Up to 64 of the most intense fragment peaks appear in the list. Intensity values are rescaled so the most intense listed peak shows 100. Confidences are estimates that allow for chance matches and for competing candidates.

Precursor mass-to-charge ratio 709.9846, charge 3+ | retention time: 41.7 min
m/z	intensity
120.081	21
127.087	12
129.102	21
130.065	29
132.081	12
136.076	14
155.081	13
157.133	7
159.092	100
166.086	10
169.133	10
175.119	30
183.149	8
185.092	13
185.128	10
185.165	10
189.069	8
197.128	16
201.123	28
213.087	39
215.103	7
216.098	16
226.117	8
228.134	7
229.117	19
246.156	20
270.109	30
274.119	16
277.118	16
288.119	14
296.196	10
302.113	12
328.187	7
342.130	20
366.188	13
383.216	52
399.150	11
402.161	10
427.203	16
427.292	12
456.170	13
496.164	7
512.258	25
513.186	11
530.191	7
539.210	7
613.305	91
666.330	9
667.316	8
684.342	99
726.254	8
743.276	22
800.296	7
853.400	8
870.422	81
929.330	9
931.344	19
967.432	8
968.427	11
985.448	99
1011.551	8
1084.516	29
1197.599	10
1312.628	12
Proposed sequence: MGPDENTADLVDWATEHAR (0.99)
Modifications: none | Elemental formula: C89H134N26O33S | Share of listed intensity explained: 77% | Bonds covered: 13 of 18 | Source protein: NAD-specific glutamate dehydrogenase (AA0117_g5163, A0A177DJR7) | Position in protein: 658-676
Marked peaks: 175.119 is y1 +R, 246.156 is y2 +A, 383.216 is y3 +H, 512.258 is y4 +E, 613.305 is y5 +T, 684.342 is y6 +A, 870.422 is y7 +W, 985.448 is y8 +D, 1084.516 is y9 +V, 1197.599 is y10 +L, 1312.628 is y11 +D, 189.069 is b2 +MG, 530.191 is b5 +PDE, 931.344 is b9, 366.188 is y3-NH3, 666.330 is y6-H2O, 667.316 is y6-NH3, 853.400 is y7-NH3, 427.203 is y7-NH3(2+), 967.432 is y8-H2O, 968.427 is y8-NH3, 127.087 is int GP-CO, 155.081 is int GP, 185.092 is int PD-CO, 201.123 is int DL-CO, 213.087 is int PD, 215.103 is int VD, 216.098 is int NT, 229.117 is int DL, 270.109 is int GPD, 274.119 is int DW-CO, 288.119 is int TAD, 302.113 is int DW, 328.187 is int DLV, 342.130 is int PDE, 399.150 is int GPDE, 402.161 is int NTAD, 456.170 is int PDEN, 159.092 is immonium W

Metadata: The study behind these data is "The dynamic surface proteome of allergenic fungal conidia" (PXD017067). Sample details: organism: Alternaria alternata; material: resting conidia. Enzymatic digestion was performed using trypsin. What were the spectra measured on? Q Exactive.